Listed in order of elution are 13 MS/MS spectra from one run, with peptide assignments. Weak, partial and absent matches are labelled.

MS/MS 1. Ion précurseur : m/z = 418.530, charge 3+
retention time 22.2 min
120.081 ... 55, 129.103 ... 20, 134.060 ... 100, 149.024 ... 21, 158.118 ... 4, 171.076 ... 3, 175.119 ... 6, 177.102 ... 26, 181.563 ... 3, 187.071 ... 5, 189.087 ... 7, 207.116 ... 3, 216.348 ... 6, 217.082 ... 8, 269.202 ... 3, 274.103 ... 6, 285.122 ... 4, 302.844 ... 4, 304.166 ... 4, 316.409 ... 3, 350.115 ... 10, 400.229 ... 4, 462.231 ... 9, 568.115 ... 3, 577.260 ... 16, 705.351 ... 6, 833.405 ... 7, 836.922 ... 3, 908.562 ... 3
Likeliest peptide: GFSEGAKDEASR
Probability: 90%
Calculated mass: 1252.5684 Da
Bonds covered: 5 of 11
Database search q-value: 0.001
Precursor neutral mass: 1252.568 Da
Termini: one end was not made by the enzyme
Assignments:
m/z 120.081: imm. F
m/z 177.102: a2
m/z 577.260: y5
m/z 462.231: y4
m/z 833.405: y8
m/z 175.119: y1
m/z 705.351: y6
m/z 274.103: internal-SEG

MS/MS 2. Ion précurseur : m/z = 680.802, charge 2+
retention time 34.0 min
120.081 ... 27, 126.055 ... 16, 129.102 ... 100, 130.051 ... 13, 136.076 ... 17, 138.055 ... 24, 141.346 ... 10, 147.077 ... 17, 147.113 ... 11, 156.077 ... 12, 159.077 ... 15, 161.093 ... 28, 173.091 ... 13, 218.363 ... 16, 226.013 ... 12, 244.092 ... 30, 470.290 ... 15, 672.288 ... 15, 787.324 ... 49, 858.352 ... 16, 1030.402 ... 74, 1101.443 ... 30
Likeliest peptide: RGDDDLDAGDAVAA
Probability: 90%
Calculated mass: 1359.5903 Da
Bonds covered: 6 of 13
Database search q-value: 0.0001
Precursor neutral mass: 1359.589 Da
Termini: one end was not made by the enzyme
Assignments:
m/z 1030.402: b10
m/z 787.324: b7
m/z 244.092: internal-DAG
m/z 1101.443: b11
m/z 161.093: y2
m/z 858.352: b8
m/z 672.288: b6

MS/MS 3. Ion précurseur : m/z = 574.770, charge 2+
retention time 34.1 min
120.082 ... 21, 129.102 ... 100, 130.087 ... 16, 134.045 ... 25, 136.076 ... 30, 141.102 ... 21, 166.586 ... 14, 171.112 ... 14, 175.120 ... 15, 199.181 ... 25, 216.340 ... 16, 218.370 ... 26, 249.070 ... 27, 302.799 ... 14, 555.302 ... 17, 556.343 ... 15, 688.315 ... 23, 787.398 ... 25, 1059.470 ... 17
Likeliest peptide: KLEDSDVIDD
Probability: 90%
Calculated mass: 1147.5245 Da
Bonds covered: 4 of 9
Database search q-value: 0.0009
Precursor neutral mass: 1147.525 Da
Termini: one end was not made by the enzyme
Assignments:
m/z 249.070: y2
m/z 134.045: y1
m/z 787.398: b7
m/z 688.315: b6

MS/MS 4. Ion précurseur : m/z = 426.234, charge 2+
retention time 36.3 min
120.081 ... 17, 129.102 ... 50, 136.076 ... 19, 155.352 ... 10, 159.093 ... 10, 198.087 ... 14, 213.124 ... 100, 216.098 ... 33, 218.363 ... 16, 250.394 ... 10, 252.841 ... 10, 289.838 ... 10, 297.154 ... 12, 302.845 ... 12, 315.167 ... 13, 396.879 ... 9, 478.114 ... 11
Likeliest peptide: NTVVGPAPP
Probability: 60%
Precursor neutral mass: 850.453 Da
Assignments:
m/z 213.124: y2
m/z 216.098: b2
m/z 198.087: b2-H2O
m/z 315.167: b3
m/z 297.154: b3-H2O

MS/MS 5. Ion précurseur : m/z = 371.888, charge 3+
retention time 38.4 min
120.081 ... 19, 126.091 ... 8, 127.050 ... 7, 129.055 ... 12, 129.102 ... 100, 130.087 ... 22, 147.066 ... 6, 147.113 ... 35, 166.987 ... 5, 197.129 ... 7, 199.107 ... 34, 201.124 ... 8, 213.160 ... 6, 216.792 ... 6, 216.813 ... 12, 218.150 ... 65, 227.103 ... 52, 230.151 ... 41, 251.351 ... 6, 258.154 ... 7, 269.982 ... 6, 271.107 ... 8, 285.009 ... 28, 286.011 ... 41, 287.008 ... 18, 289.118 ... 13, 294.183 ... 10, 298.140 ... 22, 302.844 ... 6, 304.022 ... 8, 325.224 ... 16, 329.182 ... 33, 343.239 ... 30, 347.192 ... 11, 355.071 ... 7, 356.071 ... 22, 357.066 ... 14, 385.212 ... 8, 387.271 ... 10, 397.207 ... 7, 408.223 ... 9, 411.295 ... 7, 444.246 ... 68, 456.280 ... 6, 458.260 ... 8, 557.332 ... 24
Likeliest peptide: TKIVDIPEAK
Probability: 99%
Calculated mass: 1112.6441 Da
Bonds covered: 7 of 9
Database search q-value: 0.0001
Precursor neutral mass: 1112.642 Da
Termini: one end was not made by the enzyme
Assignments:
m/z 129.102: y1-H2O
m/z 444.246: y4
m/z 218.150: y2
m/z 230.151: b2
m/z 147.113: y1
m/z 329.182: y3-H2O
m/z 343.239: b3
m/z 557.332: b5
m/z 298.140: internal-PEA
m/z 130.087: y1-NH3
m/z 325.224: b3-H2O
m/z 347.192: y3
m/z 201.124: y2-NH3
m/z 456.280: internal-KIVD

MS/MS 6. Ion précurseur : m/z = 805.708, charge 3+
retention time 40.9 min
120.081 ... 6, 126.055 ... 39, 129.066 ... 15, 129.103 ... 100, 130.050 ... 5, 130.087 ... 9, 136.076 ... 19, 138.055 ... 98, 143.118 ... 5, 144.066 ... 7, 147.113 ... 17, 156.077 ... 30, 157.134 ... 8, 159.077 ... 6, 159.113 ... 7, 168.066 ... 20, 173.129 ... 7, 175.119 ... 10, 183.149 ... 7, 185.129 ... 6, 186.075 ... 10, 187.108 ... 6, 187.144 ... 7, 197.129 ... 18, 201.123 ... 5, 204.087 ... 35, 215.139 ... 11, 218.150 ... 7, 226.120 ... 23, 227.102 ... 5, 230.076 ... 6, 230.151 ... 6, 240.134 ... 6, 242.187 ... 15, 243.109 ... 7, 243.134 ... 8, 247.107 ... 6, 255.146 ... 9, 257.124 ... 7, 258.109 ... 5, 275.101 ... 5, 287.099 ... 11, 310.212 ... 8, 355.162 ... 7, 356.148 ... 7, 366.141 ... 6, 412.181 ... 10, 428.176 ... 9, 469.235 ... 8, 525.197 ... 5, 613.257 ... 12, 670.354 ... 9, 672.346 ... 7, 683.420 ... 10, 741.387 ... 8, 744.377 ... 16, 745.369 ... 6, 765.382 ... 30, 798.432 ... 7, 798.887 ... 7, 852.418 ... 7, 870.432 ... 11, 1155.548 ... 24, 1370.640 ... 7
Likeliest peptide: GAEYDNGIPQSDNAIEAGETKVH
Probability: 90%
Calculated mass: 2414.0986 Da
Bonds covered: 7 of 22
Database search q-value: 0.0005
Precursor neutral mass: 2414.102 Da
Termini: one end was not made by the enzyme
Assignments:
m/z 156.077: y1
m/z 136.076: imm. Y
m/z 129.066: b2
m/z 870.432: y8
m/z 255.146: y2
m/z 670.354: y6
m/z 741.387: y7
m/z 852.418: y8-H2O
m/z 258.109: b3

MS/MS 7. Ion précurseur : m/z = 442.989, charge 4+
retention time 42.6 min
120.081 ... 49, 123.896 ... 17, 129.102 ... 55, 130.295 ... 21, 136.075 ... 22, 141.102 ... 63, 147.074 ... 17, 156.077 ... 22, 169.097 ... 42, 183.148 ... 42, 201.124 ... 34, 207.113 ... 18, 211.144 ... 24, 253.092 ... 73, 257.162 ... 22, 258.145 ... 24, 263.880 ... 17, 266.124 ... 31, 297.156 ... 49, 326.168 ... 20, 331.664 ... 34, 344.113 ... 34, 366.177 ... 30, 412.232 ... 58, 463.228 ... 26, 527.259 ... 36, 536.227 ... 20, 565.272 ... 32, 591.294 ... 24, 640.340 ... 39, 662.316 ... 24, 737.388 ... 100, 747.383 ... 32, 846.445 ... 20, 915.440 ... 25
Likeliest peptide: APAQLHDISVPLDHQK
Probability: 90%
Calculated mass: 1767.9268 Da
Bonds covered: 6 of 15
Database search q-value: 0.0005
Precursor neutral mass: 1767.927 Da
Termini: one end was not made by the enzyme
Assignments:
m/z 737.388: y6
m/z 141.102: a2
m/z 412.232: y3
m/z 129.102: y1-H2O
m/z 297.156: internal-PAQ
m/z 169.097: b2
m/z 640.340: y5
m/z 527.259: y4
m/z 366.177: internal-LHD
m/z 463.228: internal-PLDH
m/z 258.145: y2-NH3
m/z 257.162: y2-H2O
m/z 326.168: internal-PLD
m/z 846.445: b8

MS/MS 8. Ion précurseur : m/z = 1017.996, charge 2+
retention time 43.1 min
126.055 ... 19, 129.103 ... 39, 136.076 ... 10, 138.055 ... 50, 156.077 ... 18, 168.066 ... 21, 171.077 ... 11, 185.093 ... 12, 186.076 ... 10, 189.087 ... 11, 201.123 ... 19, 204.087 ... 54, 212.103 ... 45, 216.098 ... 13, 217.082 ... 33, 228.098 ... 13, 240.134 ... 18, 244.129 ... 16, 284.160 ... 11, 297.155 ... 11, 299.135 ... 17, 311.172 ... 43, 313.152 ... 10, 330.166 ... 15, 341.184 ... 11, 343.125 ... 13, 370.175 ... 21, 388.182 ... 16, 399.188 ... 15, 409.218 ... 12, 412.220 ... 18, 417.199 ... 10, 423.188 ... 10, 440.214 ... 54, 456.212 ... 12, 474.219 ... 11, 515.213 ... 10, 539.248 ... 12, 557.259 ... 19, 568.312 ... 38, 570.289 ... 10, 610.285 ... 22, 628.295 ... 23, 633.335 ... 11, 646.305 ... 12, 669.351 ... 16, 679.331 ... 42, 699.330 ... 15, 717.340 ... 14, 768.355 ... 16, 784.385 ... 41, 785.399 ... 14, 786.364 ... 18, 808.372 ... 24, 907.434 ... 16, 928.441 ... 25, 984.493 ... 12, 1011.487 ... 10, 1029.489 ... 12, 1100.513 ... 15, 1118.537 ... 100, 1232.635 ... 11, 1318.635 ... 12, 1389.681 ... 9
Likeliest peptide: TDLSGTAASIPNVEKTDGSTA
Probability: 99%
Calculated mass: 2033.9753 Da
Bonds covered: 10 of 20
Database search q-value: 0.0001
Precursor neutral mass: 2033.977 Da
Termini: one end was not made by the enzyme
Assignments:
m/z 1118.537: y11
m/z 440.214: internal-PNVE
m/z 311.172: internal-PNV
m/z 679.331: y7
m/z 568.312: internal-PNVEK
m/z 217.082: b2
m/z 808.372: y8
m/z 628.295: b7-H2O
m/z 557.259: b6-H2O
m/z 786.364: b9-H2O
m/z 412.220: internal-SIPN
m/z 244.129: internal-TAA
m/z 907.434: y9
m/z 330.166: b3
m/z 399.188: b4-H2O
m/z 699.330: b8-H2O
m/z 1100.513: y11-H2O
m/z 717.340: b8
m/z 456.212: b5-H2O
m/z 646.305: b7
m/z 1318.635: y13
m/z 474.219: b5
m/z 189.087: a2
m/z 417.199: b4
m/z 1389.681: y14

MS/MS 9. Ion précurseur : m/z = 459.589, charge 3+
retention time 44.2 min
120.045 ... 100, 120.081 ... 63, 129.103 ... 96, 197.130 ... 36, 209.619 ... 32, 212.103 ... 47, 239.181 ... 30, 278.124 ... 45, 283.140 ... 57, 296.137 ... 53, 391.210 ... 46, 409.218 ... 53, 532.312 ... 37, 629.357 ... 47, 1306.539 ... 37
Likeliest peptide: GHTLPELPNAVTK
Probability: 90%
Calculated mass: 1375.7460 Da
Bonds covered: 4 of 12
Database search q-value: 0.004
Precursor neutral mass: 1375.745 Da
Termini: one end was not made by the enzyme
Assignments:
m/z 129.103: y1-H2O
m/z 283.140: internal-PNA
m/z 296.137: b3
m/z 409.218: b4
m/z 629.357: y6
m/z 391.210: b4-H2O
m/z 278.124: b3-H2O
m/z 532.312: y5

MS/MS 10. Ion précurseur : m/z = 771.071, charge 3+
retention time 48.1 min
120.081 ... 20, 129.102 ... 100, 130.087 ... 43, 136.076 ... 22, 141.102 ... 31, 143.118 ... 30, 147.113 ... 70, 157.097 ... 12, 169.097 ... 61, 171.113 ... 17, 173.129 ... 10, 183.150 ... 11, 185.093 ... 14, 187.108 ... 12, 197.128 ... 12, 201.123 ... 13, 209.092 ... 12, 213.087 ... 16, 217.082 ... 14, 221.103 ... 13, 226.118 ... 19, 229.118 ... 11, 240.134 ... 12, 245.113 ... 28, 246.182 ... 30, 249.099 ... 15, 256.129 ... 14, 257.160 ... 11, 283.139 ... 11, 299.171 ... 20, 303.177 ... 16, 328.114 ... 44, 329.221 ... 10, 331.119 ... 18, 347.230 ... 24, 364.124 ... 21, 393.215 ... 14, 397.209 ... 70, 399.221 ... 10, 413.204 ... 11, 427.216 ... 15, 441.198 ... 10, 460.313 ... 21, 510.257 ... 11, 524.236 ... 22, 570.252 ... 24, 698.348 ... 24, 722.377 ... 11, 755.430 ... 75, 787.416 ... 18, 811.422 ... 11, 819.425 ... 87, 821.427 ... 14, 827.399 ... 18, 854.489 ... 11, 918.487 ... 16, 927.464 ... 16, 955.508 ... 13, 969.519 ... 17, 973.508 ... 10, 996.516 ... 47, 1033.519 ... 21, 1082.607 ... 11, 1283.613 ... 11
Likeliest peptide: GLQKPASEGQPAIDVPSLEM(+15.99)VK with an M+1 precursor
Probability: 99%
Calculated mass: 2309.1937 Da
Bonds covered: 11 of 21
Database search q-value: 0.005
Precursor neutral mass: 2310.191 Da (M+1 peak)
Assignments:
m/z 129.102: y1-H2O
m/z 819.425: y7
m/z 755.430: y7-CH4SO
m/z 397.209: b8-H2O^2
m/z 147.113: y1
m/z 996.516: b10
m/z 130.087: y1-NH3
m/z 246.182: y2
m/z 143.118: a2
m/z 570.252: internal-PASEGQ
m/z 1033.519: y9
m/z 299.171: b3
m/z 171.113: b2
m/z 969.519: y9-CH4SO
m/z 918.487: y8
m/z 427.216: internal-PSLE
m/z 393.215: y3
m/z 256.129: internal-PAS
m/z 283.139: internal-GQP
m/z 1082.607: y10-CH4SO
m/z 811.422: b8
m/z 722.377: y6
m/z 399.221: internal-AIDV
m/z 329.221: y3-CH4SO

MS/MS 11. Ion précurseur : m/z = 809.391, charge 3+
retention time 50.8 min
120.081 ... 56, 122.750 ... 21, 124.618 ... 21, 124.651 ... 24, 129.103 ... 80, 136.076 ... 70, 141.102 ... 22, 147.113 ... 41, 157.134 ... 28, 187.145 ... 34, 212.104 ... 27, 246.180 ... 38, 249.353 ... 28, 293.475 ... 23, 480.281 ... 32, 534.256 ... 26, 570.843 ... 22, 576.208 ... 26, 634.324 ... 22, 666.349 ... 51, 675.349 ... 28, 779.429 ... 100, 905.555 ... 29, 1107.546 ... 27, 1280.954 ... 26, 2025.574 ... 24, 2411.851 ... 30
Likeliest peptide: SGNYNGLVQGGSNADNVLADAYVK
Probability: 90%
Calculated mass: 2425.1510 Da
Bonds covered: 5 of 23
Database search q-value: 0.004
Precursor neutral mass: 2425.151 Da
Assignments:
m/z 779.429: y7
m/z 129.103: y1-H2O
m/z 136.076: imm. Y
m/z 666.349: y6
m/z 147.113: y1
m/z 246.180: y2
m/z 480.281: y4
m/z 576.208: b6-NH3

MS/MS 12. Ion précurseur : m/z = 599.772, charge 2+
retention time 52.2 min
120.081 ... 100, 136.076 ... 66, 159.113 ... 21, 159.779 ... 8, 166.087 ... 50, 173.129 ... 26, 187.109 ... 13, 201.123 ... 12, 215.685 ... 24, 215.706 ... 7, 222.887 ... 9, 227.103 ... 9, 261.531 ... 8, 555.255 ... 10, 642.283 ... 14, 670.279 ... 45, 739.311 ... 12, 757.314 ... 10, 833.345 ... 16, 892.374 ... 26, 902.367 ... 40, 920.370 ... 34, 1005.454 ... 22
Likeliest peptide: DDRGPEYSIF
Probability: 90%
Calculated mass: 1197.5302 Da
Bonds covered: 4 of 9
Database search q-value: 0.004
Precursor neutral mass: 1197.529 Da
Termini: one end was not made by the enzyme
Assignments:
m/z 120.081: imm. F
m/z 136.076: imm. Y
m/z 166.087: y1
m/z 670.279: b6
m/z 902.367: b8-H2O
m/z 920.370: b8
m/z 173.129: internal-SI-CO
m/z 892.374: a8
m/z 833.345: b7
m/z 642.283: a6
m/z 201.123: internal-SI
m/z 227.103: internal-PE

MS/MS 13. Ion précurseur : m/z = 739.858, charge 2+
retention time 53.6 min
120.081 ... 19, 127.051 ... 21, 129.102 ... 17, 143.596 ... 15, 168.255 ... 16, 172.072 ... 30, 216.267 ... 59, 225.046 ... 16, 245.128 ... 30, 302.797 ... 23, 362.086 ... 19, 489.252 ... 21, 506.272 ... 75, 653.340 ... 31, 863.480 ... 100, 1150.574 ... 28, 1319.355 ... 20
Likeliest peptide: GNSAGNDPLFPFSR
Probability: 90%
Calculated mass: 1477.6950 Da
Bonds covered: 4 of 13
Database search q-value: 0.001
Precursor neutral mass: 1477.701 Da
Termini: one end was not made by the enzyme
Assignments:
m/z 863.480: y7
m/z 506.272: y4
m/z 653.340: y5
m/z 245.128: y2-NH3
m/z 172.072: b2
m/z 489.252: y4-NH3
m/z 120.081: imm. F

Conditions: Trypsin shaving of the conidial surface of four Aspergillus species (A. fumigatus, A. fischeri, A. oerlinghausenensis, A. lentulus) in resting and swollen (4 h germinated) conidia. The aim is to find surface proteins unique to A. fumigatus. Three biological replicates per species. enzyme=trypsin. Recorded on Q Exactive HF.